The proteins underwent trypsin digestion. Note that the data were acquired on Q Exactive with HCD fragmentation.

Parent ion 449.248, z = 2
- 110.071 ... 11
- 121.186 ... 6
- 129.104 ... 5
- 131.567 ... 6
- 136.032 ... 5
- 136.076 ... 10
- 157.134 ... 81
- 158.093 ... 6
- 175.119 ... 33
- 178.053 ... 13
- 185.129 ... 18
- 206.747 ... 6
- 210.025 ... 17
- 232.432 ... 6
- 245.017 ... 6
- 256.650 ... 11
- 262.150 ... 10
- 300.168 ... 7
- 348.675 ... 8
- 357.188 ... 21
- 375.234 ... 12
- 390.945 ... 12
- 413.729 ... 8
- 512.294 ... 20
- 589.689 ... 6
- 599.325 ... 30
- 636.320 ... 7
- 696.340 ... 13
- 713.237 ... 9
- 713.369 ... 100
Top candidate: AINSHLSR
P(correct): 99%
Other candidates: none close
Calculated monoisotopic mass: 896.4828 Da
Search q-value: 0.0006
Neutral mass: 896.481 Da
Order taken from the database: none
Peak labels: 110.071 (imm. H); 157.134 (a2); 158.093 (y1-NH3); 175.119 (y1); 185.129 (b2); 256.650 (y4 2+); 262.150 (y2); 300.168 (y5 2+); 348.675 (y6-NH3 2+); 357.188 (y6 2+); 375.234 (y3); 413.729 (y7 2+); 512.294 (y4); 599.325 (y5); 696.340 (y6-NH3); 713.369 (y6)